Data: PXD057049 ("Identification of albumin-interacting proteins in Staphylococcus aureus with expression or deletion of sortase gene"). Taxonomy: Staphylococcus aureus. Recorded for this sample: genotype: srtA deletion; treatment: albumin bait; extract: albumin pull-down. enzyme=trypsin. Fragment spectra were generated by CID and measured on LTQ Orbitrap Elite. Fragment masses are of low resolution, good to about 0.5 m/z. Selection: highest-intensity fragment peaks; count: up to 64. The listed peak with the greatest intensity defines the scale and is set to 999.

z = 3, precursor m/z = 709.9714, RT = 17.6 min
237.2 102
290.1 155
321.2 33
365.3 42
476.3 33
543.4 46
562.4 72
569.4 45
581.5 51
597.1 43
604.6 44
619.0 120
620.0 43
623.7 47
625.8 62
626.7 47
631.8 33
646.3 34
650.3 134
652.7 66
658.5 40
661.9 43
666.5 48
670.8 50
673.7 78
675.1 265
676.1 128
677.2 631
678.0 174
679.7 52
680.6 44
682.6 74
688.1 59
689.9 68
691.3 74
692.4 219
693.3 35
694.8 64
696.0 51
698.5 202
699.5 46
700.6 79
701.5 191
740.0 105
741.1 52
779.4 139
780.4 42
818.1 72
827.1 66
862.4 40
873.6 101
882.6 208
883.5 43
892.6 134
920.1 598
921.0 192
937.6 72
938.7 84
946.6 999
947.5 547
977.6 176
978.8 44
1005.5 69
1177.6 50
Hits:
1. VHKEC(+57.02)C(+57.02)HGDLLEC(+71.04)ADDR (good)
Backbone bonds with an ion: 12 of 16
Protein: Albumin (ALB, P02769)
Observed mass: 2126.892 Da
Order not fixed by the main ion series: E4-H7, G8-D9
Ion assignments: 237.2 b(2); 290.1 y(2); 365.3 b(3); 562.4 b(9) 2+; 619.0 b(10) 2+; 650.3 y(5); 675.1 b(11) 2+; 677.2 y(16) 3+; 740.0 b(12) 2+; 779.4 y(6); 780.4 y(6) isotope; 827.1 b(13) 2+; 862.4 b(14) 2+; 873.6 y(14)-H2O 2+; 882.6 y(14) 2+; 892.6 y(7); 920.1 b(15) 2+; 946.6 y(15) 2+; 977.6 b(16) 2+; 1005.5 y(8); 1177.6 y(10)